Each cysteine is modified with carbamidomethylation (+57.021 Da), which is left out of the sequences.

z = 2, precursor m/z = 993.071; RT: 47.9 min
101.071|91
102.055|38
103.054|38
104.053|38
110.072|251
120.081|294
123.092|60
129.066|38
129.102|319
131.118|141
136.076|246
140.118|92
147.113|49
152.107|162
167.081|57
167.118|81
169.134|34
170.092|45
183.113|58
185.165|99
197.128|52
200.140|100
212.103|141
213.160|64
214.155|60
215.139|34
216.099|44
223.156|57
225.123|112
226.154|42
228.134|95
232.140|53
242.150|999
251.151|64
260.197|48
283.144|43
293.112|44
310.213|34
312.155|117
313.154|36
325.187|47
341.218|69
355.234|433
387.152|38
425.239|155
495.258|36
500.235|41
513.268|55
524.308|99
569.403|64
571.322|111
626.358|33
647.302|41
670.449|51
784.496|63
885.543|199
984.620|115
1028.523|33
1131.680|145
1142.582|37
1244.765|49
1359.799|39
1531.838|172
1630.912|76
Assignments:
147.113 y1
260.197 y2
569.403 y4
670.449 y5
784.496 y6
885.543 y7
984.620 y8
1131.680 y9
1244.765 y10
1359.799 y11
1531.838 y13
1630.912 y14
242.150 b2
355.234 b3
626.358 b6
129.102 y1-H2O
225.123 b2-NH3
214.155 a2
185.165 int. LV-CO
213.160 int. LV
216.099 int. TN
310.213 int. K[Crotonyl]I
341.218 int. QLV
387.152 int. VGDD
513.268 int. TNTK[Crotonyl]
101.071 immonium Q
120.081 immonium F
Suggested sequence: IQLVGDDLFVTNTK[Crotonyl]ILK (very strong)
Modifications: crotonylation on K14
Calculated monoisotopic mass: 1984.1245 Da
Share of listed intensity explained: 57%
Bond coverage: 13 of 16
From protein: Enolase (eno, P0A6Q1)
Protein positions: 312-328
Protein's organism: Escherichia coli
Residues whose order the peaks leave open: I1-Q2, G5-D6, K14-I15

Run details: The specimen is from Escherichia coli. The study asks whether lysine crotonylation occurs in Escherichia coli and how the crotonyltransferase YjgM affects polymyxin resistance through crotonylation of PmrA. Crotonylated peptides were enriched from whole-cell protein digests and analysed by LC-MS/MS. Only one wild-type run is deposited here. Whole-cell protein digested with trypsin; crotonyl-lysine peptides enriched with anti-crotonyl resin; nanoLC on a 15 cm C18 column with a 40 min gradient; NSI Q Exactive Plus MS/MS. Experimental condition: material: whole-cell protein; genotype: wild type; extract: crotonyl-lysine peptide enrichment. Peptides were produced with trypsin as the protease. Peptide fragmentation: HCD.